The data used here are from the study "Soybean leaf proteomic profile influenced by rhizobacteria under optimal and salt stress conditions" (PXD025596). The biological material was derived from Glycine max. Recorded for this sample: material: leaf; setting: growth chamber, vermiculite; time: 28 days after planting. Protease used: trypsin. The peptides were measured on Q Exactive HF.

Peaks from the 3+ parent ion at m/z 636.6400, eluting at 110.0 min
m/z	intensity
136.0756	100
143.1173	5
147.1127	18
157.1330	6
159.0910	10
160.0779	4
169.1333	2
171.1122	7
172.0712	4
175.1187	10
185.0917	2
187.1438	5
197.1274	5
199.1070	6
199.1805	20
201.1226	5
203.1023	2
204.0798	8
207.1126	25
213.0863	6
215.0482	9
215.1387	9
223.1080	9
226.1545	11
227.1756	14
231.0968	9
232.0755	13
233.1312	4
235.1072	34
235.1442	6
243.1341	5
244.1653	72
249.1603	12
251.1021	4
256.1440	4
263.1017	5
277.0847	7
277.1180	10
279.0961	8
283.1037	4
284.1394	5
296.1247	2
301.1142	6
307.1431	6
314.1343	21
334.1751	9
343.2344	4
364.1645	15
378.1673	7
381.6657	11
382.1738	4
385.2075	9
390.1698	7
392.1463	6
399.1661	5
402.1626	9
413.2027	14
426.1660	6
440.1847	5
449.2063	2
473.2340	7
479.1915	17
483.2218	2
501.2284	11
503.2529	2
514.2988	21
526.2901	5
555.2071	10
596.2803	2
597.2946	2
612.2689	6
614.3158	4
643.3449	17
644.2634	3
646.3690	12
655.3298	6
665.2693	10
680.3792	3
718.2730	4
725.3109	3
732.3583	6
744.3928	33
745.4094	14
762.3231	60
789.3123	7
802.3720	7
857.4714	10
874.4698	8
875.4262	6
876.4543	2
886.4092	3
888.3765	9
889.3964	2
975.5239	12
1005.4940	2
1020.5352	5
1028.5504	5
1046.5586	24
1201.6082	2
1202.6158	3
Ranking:
1. YAVYDFEYLTEGNVPK - 0.99
Modifications: none
Bond coverage: 11 of 15
Precursor neutral mass: 1906.898 Da
Residues whose order the peaks leave open: Y1-A2, Y4-D5, F6-E7, G12-N13
What each peak is: y1 +K 147.1127, y2 +P 244.1653, y3 +V 343.2344, y5 +GN 514.2988, y6 +E 643.3449, y7 +T 744.3928, y8 +L 857.4714, y9 +Y 1020.5352, b2 +YA 235.1072, b3 +V 334.1751, b5 +YD 612.2689, b7 +FE 888.3765, y2-H2O 226.1545, a2 207.1126, internal EGN-H2O 283.1037, internal EGN 301.1142, internal VYD 378.1673, internal DFE 392.1463, internal TEGN 402.1626, internal YDF 426.1660, internal FEY 440.1847, internal AVYD 449.2063, internal YDFE 555.2071, Imm-Y 136.0756
Probably co-isolated: AC[+57.0215]PTDVLEM[+15.9949]IPWDGC[+57.0215]K (3+), giving b2 232.0755, y2 307.1431, y3 364.1645, y4 479.1915, y5 665.2693, y6 762.3231